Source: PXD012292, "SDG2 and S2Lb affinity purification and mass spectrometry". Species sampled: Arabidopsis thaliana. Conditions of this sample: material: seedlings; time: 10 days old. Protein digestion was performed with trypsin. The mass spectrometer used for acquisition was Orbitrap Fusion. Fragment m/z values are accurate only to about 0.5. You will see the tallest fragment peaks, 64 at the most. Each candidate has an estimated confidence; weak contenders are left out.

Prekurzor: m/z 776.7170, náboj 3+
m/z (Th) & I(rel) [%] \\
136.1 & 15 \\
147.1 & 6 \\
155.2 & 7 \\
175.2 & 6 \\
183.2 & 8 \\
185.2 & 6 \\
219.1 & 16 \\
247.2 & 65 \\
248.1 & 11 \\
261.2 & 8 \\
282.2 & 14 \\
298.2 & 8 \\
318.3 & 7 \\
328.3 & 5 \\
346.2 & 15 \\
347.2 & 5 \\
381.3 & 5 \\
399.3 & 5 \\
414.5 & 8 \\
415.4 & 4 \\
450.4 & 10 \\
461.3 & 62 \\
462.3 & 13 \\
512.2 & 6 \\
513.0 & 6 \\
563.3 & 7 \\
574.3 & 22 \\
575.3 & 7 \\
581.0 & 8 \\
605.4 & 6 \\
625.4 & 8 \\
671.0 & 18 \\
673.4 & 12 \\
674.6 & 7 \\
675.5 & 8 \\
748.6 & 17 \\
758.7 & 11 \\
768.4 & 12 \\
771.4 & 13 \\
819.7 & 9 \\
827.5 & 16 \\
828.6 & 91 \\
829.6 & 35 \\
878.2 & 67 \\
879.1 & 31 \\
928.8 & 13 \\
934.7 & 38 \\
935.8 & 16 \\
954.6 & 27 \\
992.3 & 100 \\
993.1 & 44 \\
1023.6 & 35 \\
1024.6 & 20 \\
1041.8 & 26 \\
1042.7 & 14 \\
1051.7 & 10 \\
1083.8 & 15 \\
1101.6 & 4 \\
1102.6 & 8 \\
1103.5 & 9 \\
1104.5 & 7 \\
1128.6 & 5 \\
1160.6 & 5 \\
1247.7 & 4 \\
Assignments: immonium Y (136.1) | a2 (219.1) | b2 (247.2) | a3 (318.3) | b3-18 (328.3) | b3 (346.2) | y12^3 (450.4) | b4 (461.3) | b4 M+1 (462.3) | b5 (574.3) | b5 M+1 (575.3) | y10^2 (581.0) | y5 (625.4) | b6 (673.4) | y13^2 (748.6) | y14^2 (828.6) | y15^2 (878.2) | y16^2 (934.7) | y17^2 (992.3) | y9 (1023.6) | y9 M+1 (1024.6) | y18^2 (1041.8) | y10 (1160.6) | y11 (1247.7)
Possible peptides:
1) [+26.0157]-YGVDLVC[+57.0215]FTSHPTTVIYSSR 90%
Error: +1.5 ppm
Explained intensity: 59%
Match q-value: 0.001
Precursor neutral mass: 2327.129 Da